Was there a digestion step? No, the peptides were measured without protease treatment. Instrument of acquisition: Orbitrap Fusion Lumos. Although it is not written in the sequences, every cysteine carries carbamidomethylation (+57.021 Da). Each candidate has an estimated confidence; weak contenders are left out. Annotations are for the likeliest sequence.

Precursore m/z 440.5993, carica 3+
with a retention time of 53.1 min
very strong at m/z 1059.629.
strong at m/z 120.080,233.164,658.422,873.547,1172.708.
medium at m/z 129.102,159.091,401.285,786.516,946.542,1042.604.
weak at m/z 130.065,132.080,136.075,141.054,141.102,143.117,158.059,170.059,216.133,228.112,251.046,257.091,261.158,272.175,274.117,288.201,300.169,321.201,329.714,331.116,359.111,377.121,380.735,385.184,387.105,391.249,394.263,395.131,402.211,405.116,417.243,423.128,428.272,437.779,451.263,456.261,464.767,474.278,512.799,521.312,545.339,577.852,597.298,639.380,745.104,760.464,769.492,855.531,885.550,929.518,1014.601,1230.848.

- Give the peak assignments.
  288.20 y2+, 401.29 y3+, 658.42 y5+, 329.71 y5++, 786.52 y6+, 873.55 y7+, 1059.63 y8+, 1172.71 y9+, 261.16 b2+, 321.20 y5-NH3++, 769.49 y6-NH3+, 855.53 y7-H2O+, 428.27 y7-H2O++, 1042.60 y8-NH3+, 521.31 y8-H2O++, 577.85 y9-H2O++, 233.16 a2+, 216.13 internal SK, 272.18 internal LW-CO, 274.12 internal WS, 300.17 internal LW, 402.21 internal WSK, 120.08 F immonium, 159.09 W immonium

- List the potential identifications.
  1) FLWSKKELRL (prob. 99%)

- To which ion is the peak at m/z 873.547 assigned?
  Peak at m/z 873.547, assigned y7+: the last 7 residues (SKKELRL), charge 1+.